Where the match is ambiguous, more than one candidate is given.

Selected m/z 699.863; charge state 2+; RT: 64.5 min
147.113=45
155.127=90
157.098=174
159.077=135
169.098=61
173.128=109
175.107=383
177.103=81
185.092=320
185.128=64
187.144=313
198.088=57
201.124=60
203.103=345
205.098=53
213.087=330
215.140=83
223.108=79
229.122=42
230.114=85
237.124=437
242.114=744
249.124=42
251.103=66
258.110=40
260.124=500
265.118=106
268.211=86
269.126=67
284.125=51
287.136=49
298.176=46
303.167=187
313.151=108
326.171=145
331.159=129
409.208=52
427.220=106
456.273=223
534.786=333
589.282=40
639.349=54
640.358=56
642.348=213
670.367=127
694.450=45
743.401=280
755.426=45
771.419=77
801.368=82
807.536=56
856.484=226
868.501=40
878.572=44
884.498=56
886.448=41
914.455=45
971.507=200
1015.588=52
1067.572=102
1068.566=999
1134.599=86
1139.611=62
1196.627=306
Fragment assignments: {"155.13": "y1 +K(+8.01)", "268.21": "y2 +L", "456.27": "y4 +GM", "642.35": "y5 +W", "743.40": "y6 +T", "856.48": "y7 +I", "971.51": "y8 +D", "1068.57": "y9 +P", "534.79": "y9^2", "1139.61": "y10 +A", "1196.63": "y11 +G", "203.10": "b2 +TT", "260.12": "b3 +G", "331.16": "b4 +A", "185.09": "b2-H2O", "242.11": "b3-H2O", "313.15": "b4-H2O", "175.11": "a2", "303.17": "a4", "159.08": "internal TG", "169.10": "internal AP", "187.14": "internal IT-CO", "213.09": "internal PD", "215.14": "internal IT", "230.11": "internal TGA", "284.13": "internal APD", "326.17": "internal PDI", "427.22": "internal PDIT"}
Likeliest peptide: TTGAPDITWGMLK(+8.01) (99%)
Calculated monoisotopic mass: 1397.7104 Da | Explained intensity: 72% | From protein: Periphilin-1 (PPHLN1, Q8NEY8) | Residues: 402-414 | Species: Homo sapiens | Precursor neutral mass: 1397.711 Da | Residues the ladder does not order: G10-M11

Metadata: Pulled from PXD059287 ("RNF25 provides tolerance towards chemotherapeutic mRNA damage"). Sampled organism(s): Homo sapiens. Experimental condition: strain: HAP1; material: cells; dose: 5 µM; time: 4 hours; extract: diGly (ubiquitin remnant) peptide enrichment. Protease: trypsin. Spectra were recorded on Q Exactive Plus using HCD fragmentation.